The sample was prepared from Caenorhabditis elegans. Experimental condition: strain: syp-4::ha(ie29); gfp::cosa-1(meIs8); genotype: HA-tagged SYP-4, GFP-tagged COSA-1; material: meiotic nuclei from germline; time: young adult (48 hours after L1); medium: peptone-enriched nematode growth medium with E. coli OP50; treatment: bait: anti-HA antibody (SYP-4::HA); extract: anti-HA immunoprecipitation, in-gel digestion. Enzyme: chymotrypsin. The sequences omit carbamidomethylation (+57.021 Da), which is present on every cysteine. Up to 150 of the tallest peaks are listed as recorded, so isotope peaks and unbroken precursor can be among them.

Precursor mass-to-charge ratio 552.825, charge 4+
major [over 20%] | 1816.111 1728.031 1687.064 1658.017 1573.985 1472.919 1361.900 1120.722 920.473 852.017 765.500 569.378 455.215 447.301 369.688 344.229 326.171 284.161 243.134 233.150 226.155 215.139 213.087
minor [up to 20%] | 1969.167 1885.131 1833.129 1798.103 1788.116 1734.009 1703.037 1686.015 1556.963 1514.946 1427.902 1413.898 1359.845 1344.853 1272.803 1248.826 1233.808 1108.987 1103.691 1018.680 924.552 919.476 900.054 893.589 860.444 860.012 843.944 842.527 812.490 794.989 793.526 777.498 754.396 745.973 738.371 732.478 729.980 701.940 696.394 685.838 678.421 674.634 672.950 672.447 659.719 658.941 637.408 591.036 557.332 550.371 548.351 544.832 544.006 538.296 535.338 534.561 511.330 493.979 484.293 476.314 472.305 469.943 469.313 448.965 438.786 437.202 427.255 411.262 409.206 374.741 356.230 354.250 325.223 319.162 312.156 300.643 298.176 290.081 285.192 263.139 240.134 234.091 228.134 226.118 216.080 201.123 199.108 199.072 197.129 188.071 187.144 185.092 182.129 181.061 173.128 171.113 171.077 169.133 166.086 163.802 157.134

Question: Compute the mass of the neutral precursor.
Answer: That works out to 2207.271 Da: (m/z − 1.00728) × 4.

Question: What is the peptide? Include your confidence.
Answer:
* KSKPKPVKGAVKLPDIECTL - very strong, 99%

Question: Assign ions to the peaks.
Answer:
199.108 → b2-NH3
215.139 → y2-H2O
228.134 → internal-GAV
233.150 → y2
285.192 → b5++
325.223 → internal-KPV
326.171 → internal-LPD
344.229 → b3
354.250 → internal-KPK
356.230 → internal-VKGA
374.741 → b7-NH3++
438.786 → b8-NH3++
447.301 → b8++
455.215 → internal-PDIE
511.330 → b10++
550.371 → internal-PKPVK
569.378 → b5
672.447 → b13-H2O++
729.980 → b14++
765.500 → b7
893.589 → b8
1103.691 → b11-NH3
1120.722 → b11
1248.826 → b12
1361.900 → b13
1556.963 → b15-NH3
1573.985 → b15
1687.064 → b16
1788.116 → a17
1798.103 → b17-H2O
1816.111 → b17

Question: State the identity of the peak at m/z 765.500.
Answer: Ion: b7. m/z: 765.500. Corresponds to the first 7 residues (KSKPKPV), charge 1+.